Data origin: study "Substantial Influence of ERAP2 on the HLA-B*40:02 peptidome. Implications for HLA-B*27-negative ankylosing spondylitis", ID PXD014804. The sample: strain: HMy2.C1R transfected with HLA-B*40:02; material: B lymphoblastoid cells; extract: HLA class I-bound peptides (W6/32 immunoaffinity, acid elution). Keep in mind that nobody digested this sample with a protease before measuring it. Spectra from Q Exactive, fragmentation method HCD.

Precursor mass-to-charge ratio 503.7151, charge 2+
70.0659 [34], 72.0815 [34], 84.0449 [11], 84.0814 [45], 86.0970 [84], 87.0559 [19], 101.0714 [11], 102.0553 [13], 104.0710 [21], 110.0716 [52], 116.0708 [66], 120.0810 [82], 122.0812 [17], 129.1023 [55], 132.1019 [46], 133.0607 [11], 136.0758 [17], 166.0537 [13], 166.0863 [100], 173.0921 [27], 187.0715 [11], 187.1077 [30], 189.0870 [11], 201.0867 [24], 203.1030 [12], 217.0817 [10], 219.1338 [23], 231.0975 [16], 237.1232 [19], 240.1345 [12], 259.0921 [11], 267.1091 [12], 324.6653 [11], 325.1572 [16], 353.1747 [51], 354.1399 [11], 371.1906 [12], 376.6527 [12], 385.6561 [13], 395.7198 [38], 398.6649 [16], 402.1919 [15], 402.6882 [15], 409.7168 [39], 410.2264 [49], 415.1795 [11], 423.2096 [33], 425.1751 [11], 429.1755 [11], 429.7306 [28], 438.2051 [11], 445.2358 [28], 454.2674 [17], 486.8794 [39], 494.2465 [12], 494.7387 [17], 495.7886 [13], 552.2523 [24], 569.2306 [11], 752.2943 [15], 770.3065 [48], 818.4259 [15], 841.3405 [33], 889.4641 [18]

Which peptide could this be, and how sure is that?
SEHAGSSNAF
Estimated probability: 0.99

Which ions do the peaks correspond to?
84.04 imm(E-H2O)
87.06 imm(N)
102.06 imm(E)
110.07 imm(H)
120.08 imm(F)
166.09 y1
189.09 a2
217.08 b2
237.12 y2
354.14 b3
376.65 b8-H2O(2+)
385.66 b8(2+)
425.18 b4
569.23 b6
752.29 b8-H2O
770.31 b8
841.34 b9

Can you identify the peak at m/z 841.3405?
m/z 841.3405 is b9: the first 9 residues (SEHAGSSNA), charge 1+.